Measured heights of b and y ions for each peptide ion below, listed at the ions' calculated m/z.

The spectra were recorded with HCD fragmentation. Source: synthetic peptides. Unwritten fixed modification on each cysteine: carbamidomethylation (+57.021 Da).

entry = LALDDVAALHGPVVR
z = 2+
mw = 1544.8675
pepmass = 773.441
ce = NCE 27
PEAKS
175.119;180 y1
185.128;270 b2
274.187;40 y2
298.213;70 b3
413.239;120 b4
424.759;20 y8 2+
460.277;80 y9 2+
470.309;180 y4
509.811;160 y10 2+
527.330;860 y5
528.266;200 b5
567.325;210 y11 2+
624.838;210 y12 2+
627.335;110 b6
664.389;1000 y6
681.380;530 y13 2+
698.372;150 b7
716.899;240 y14 2+
769.409;230 b8
777.473;480 y7
848.510;640 y8
882.493;90 b9
919.547;910 y9
1018.616;220 y10
1019.552;210 b10
1076.573;80 b11
1133.643;150 y11
1248.670;250 y12
1272.695;10 b13
1361.754;70 y13
1371.763;80 b14
//

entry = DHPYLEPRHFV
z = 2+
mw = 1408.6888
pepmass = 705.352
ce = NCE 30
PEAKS
253.093;1000 b2
265.155;10 y2
350.146;40 b3
402.214;20 y3
513.209;30 b4
530.782;10 y8 2+
573.278;10 b9 2+
579.309;290 y9 2+
626.293;30 b5
646.812;20 b10 2+
647.838;60 y10 2+
655.367;300 y5
755.336;30 b6
784.410;80 y6
897.494;120 y7
1060.557;90 y8
1157.610;720 y9
//

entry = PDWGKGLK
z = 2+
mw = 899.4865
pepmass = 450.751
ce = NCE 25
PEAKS
147.113;500 y1
213.087;560 b2
223.160;330 y4 2+
317.218;70 y3
344.711;70 y6 2+
402.224;50 y7 2+
456.188;40 b4
502.335;280 y5
584.283;60 b5
641.304;40 b6
688.414;1000 y6
754.388;190 b7
803.441;900 y7
//